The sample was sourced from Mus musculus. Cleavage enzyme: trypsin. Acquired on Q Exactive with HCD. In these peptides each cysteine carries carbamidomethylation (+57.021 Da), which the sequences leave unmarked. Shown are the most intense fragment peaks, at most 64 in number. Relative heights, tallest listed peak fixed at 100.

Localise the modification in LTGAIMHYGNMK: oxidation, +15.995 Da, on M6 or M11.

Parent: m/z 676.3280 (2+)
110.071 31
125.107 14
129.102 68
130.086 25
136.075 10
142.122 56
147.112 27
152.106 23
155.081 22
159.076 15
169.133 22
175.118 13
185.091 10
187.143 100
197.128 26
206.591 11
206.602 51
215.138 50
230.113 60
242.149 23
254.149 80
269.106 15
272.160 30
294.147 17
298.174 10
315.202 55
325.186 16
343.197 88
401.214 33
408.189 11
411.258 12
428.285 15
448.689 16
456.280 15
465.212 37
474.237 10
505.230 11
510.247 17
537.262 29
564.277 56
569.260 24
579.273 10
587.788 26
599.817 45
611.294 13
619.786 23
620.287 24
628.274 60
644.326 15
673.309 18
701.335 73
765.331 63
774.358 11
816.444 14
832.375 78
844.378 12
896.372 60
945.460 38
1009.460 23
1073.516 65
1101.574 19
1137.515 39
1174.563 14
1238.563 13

The site is M11, and the peptide is written LTGAIMHYGNM(ox)K. The signal assigned to y4+ at 465.212, y5+ at 628.274 and y6+ at 765.331 is compatible with M11 and not with M6.

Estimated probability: 99%
Annotated peaks:
110.07 → imm H
129.10 → y1-H2O+
130.09 → y1-NH3+
136.08 → imm Y
147.11 → y1+
159.08 → internal TG
187.14 → a2+
197.13 → b2-H2O+
215.14 → b2+
230.11 → internal TGA
242.15 → internal GAI
254.15 → b3-H2O+
269.11 → internal MH
272.16 → b3+
294.15 → y2+
315.20 → a4+
325.19 → b4-H2O+
343.20 → b4+
401.21 → y4-CH4SO+
408.19 → y3+
428.29 → a5+
448.69 → y7++
456.28 → b5+
465.21 → y4+
505.23 → y8++
537.26 → y10-CH4SO++
564.28 → y5-CH4SO+
569.26 → y10++
587.79 → y11-CH4SO++
619.79 → y11++
620.29 → y11++ iso1
628.27 → y5+
644.33 → parent-CH4SO++
701.34 → y6-CH4SO+
765.33 → y6+
832.38 → y7-CH4SO+
896.37 → y7+
945.46 → y8-CH4SO+
1009.46 → y8+
1073.52 → y10-CH4SO+
1137.52 → y10+
1174.56 → y11-CH4SO+
1238.56 → y11+